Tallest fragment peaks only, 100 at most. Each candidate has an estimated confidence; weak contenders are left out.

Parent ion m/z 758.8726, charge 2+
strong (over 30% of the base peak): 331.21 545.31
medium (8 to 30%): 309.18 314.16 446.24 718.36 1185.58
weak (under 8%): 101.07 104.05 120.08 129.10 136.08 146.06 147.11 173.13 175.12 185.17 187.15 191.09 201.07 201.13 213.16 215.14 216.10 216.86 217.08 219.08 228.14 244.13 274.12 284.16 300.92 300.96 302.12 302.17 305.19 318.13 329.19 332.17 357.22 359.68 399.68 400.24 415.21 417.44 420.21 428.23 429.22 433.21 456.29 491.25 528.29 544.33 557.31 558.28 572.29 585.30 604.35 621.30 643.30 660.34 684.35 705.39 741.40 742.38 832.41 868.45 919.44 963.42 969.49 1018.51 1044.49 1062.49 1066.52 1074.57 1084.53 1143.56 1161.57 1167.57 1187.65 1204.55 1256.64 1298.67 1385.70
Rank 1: MSLTDTYTLAN[+0.9840]GTK, 99%
Molecular formula: C64H105N15O25S
Theoretical neutral mass: 1515.7127 Da
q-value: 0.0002
Protein match: Aldo/keto reductase (C122C_1713, A0A9Q3SY42)
Protein positions: 1-14
Order not fixed by the main ion series: G12-T13
Fragment ions:
  104.05 imm(M)
  129.10 y1-H2O
  136.08 imm(Y)
  147.11 y1
  191.09 a2
  201.07 b2-H2O
  219.08 b2
  284.16 SLT-H2O internal
  302.17 SLT internal
  305.19 y3
  314.16 b3-H2O
  318.13 TDT internal
  332.17 b3
  415.21 b4-H2O
  420.21 y4
  433.21 b4
  491.25 y5
  604.35 y6
  684.35 y13-H2O²⁺
  705.39 y7
  868.45 y8
  969.49 y9
  1066.52 y10-H2O
  1084.53 y10
  1167.57 y11-H2O
  1185.58 y11
  1298.67 y12
  1385.70 y13

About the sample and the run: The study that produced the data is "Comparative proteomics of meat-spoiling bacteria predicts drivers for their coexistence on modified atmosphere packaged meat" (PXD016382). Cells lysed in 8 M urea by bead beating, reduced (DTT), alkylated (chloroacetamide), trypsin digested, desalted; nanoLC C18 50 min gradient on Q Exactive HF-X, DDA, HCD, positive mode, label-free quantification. The sample: material: bacterial cells; medium: meat simulation medium; time: exponential growth phase. The proteins had been digested by trypsin. Mass spectrometer Q Exactive HF-X, fragmentation HCD.